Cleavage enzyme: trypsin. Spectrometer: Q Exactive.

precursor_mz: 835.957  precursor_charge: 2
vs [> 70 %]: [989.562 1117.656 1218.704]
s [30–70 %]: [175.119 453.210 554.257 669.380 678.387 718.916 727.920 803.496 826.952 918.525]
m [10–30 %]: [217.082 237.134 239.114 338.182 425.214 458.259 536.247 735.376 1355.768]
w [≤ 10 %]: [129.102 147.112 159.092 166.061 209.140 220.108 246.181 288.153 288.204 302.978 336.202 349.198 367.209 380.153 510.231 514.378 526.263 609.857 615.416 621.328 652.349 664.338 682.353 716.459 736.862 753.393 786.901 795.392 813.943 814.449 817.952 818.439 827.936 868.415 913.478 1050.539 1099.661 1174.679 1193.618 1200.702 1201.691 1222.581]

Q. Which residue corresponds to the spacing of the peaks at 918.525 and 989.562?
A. The two peaks differ by 71.037; this matches alanine (A), residue mass 71.037.

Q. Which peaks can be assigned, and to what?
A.
ion	m/z
y11+	1218.704
y9+	989.562
y10+	1117.656
parent-H2O++	826.952
y13++	727.920
y12-H2O++	669.380
b4+	453.210
y12++	678.387
y8+	918.525
y7+	803.496
b5+	554.257
y13-H2O++	718.916
y1+	175.119
int(VH)	237.134
a4+	425.214
int(HT)	239.114
b5-H2O+	536.247
b2+	217.082
b7-H2O+	735.376
y12+	1355.768
int(VHT)	338.182
y11-H2O+	1200.702
b6-H2O+	664.338
b6+	682.353
int(VH-CO)	209.140
b7+	753.393
int(HTK-H2O)	349.198
y11++	609.857
int(HTK)	367.209
b8+	868.415
a5+	526.263
y6+	716.459
y2+	288.204
y5+	615.416
a3+	288.153

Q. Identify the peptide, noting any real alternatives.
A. TDVHTKADSTTLLIR (99%)

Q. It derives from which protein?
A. Cytochrome bc1 complex Rieske iron-sulfur subunit (qcrA, Q0RFJ3), residues 300 to 314.

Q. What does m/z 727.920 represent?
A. m/z 727.920 is y13++: the last 13 residues (VHTKADSTTLLIR), charge 2+.

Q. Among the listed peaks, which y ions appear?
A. y1, y2, y5, y6, y7, y8, y9, y10, y11, y12 and y13.